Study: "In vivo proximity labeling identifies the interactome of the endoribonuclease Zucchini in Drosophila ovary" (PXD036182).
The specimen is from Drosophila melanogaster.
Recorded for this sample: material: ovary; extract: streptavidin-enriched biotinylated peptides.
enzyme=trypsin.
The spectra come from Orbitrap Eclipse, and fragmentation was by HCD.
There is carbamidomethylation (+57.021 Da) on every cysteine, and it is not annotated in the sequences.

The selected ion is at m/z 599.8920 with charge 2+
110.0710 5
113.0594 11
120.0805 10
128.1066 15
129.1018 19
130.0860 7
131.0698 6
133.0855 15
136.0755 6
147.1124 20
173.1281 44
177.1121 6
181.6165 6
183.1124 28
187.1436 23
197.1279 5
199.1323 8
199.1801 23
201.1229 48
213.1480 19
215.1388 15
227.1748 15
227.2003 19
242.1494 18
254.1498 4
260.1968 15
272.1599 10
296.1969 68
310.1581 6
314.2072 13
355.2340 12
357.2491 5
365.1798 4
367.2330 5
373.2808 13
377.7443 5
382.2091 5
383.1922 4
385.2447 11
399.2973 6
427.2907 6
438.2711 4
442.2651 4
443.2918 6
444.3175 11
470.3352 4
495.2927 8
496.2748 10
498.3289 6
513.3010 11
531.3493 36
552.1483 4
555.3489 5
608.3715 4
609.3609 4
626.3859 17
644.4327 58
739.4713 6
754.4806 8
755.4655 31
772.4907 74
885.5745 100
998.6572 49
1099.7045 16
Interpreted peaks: 129.10 -> y1-H2O, 130.09 -> y1-NH3, 147.11 -> y1, 173.13 -> a2, 183.11 -> b2-H2O, 187.14 -> internal-TI-CO, 197.13 -> internal-TI-H2O, 199.18 -> internal-IL-CO, 201.12 -> b2, 215.14 -> internal-TI, 227.17 -> internal-IL, 242.15 -> internal-LQ, 254.15 -> internal-LSA-H2O, 260.20 -> y2, 272.16 -> internal-LSA, 296.20 -> b3-H2O, 314.21 -> b3, 355.23 -> internal-ILQ, 373.28 -> y3, 377.74 -> y7-H2O++, 385.24 -> internal-LSAL, 399.30 -> a4, 427.29 -> b4, 442.27 -> internal-LQLS, 443.29 -> y8++, 444.32 -> y4, 531.35 -> y5, 555.35 -> b5, 644.43 -> y6, 754.48 -> y7-H2O, 755.47 -> b7, 772.49 -> y7, 885.57 -> y8, 998.66 -> y9, 1099.70 -> y10
Best match: VTILQLSALLK
ID confidence: 0.99
PTMs: none | Molecular formula: C56H103N13O15 | Monoisotopic mass: 1197.7697 Da | Matched intensity: 78% | Bond coverage: 10 of 10 | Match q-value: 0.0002 | Residues the ladder does not order: none